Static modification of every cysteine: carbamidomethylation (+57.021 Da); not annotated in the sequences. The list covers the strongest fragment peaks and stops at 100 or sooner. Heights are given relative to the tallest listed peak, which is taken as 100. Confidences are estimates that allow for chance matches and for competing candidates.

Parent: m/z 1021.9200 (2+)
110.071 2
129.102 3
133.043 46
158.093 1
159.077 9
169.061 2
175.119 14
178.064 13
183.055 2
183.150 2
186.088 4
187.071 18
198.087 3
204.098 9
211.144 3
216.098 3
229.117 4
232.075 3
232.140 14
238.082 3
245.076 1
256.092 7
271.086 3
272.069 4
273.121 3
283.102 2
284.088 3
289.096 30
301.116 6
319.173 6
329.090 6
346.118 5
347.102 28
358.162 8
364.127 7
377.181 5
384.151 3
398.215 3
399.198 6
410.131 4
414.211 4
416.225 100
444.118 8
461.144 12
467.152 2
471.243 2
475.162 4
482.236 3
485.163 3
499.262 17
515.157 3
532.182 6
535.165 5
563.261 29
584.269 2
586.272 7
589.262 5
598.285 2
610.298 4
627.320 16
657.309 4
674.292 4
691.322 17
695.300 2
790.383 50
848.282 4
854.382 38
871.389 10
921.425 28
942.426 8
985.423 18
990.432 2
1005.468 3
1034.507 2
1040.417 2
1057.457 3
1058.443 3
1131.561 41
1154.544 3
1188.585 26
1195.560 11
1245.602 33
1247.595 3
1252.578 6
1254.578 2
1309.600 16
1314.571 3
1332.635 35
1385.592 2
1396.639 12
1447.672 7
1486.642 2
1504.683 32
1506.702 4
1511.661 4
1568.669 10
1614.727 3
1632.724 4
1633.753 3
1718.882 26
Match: DACQGDSGGPLMYQM[+15.9949]PSGR
ID confidence: very high, 99%
Could also be: none
Modified residues: oxidation on M15 | Cleavages seen: 16 of 18 | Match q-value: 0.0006 | Observed mass: 2041.825 Da | Order not fixed by the main ion series: D1-A2, P10-L11
Fragment ions: 133.043 -> imm(C(cam)); 158.093 -> y(1)-17; 159.077 -> a(2); 169.061 -> b(2)-18; 175.119 -> y(1); 187.071 -> b(2); 232.140 -> y(2); 301.116 -> internal QGD; 319.173 -> y(3); 329.090 -> b(3)-18; 346.118 -> internal CQG; 347.102 -> b(3); 398.215 -> y(4)-18; 399.198 -> y(4)-17; 416.225 -> y(4); 461.144 -> internal CQGD; 475.162 -> b(4); 499.262 -> y(5)-64; 515.157 -> b(5)-17; 532.182 -> b(5); 563.261 -> y(5); 598.285 -> y(10)^2+; 627.320 -> y(6)-64; 674.292 -> y(6)-17; 691.322 -> y(6); 790.383 -> y(7)-64; 848.282 -> b(9); 854.382 -> y(7); 921.425 -> y(8)-64; 985.423 -> y(8); 1034.507 -> y(9)-64; 1040.417 -> b(11)-18; 1131.561 -> y(10)-64; 1188.585 -> y(11)-64; 1195.560 -> y(10); 1245.602 -> y(12)-64; 1252.578 -> y(11); 1309.600 -> y(12); 1332.635 -> y(13)-64; 1396.639 -> y(13); 1447.672 -> y(14)-64; 1504.683 -> y(15)-64; 1511.661 -> y(14)

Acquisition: The study covers Spodoptera frugiperda and Trichoplusia ni. Sample details: strain: Sf21; material: cells; extract: tryptic peptides, high pH reversed-phase prefractionated; method: MaxQuant Andromeda peak list, HCD FTMS. Protease: trypsin. Charge deconvolution was applied to those fragments whose charge was readable.